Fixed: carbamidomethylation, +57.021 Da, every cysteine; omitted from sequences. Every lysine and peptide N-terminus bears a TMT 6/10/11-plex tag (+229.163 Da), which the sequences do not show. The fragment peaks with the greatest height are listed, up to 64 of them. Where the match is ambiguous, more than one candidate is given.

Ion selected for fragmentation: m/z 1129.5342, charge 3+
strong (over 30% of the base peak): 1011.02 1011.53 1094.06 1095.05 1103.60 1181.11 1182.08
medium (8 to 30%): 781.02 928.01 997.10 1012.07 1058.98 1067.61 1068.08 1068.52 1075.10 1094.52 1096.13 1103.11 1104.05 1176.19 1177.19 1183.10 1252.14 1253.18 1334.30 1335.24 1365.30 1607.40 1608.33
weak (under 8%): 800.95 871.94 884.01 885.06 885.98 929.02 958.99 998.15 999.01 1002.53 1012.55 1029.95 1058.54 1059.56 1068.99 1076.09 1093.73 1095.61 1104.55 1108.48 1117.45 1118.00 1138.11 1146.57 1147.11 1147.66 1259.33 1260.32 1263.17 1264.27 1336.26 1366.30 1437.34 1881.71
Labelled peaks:
b(5) 781.02
b(6) 928.01
b(6) M+1 929.02
y(8) 997.10
b(18)²⁺ 1011.53
b(19)-H2O²⁺ 1058.98
b(19)²⁺ 1068.08
b(7) 1075.10
y(9) 1094.06
b(20)²⁺ 1103.60
b(8) 1176.19
b(8) M+1 1177.19
y(10) 1181.11
y(10) M+1 1182.08
y(11) 1252.14
y(11) M+1 1253.18
b(9) 1263.17
b(9) M+1 1264.27
b(10) 1334.30
b(10) M+1 1335.24
y(12) 1365.30
y(12) M+1 1366.30
b(13) 1607.40
b(13) M+1 1608.33
Shortlist:
1. GFSFIM(ox)FTSAGSEGTGQALASPGSCLEEFR (confidence 0.90)
Modifications: oxidation on M6
Monoisotopic mass: 3385.5798 Da
Error: +0.3 ppm
Share of listed intensity explained: 56%
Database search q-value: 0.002
Protein match: Collagen alpha-3(IV) chain (COL4A3, Q01955)
Protein's organism: Homo sapiens

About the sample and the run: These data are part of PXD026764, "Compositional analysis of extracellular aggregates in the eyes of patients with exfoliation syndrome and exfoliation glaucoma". The sample was obtained from Homo sapiens. Sample conditions: material: lens capsule; fraction: 29% acetonitrile elution step. The proteins had been digested by trypsin. How were the spectra acquired? On Orbitrap Fusion, using CID. The fragment scans are low resolution (about ±0.5 m/z).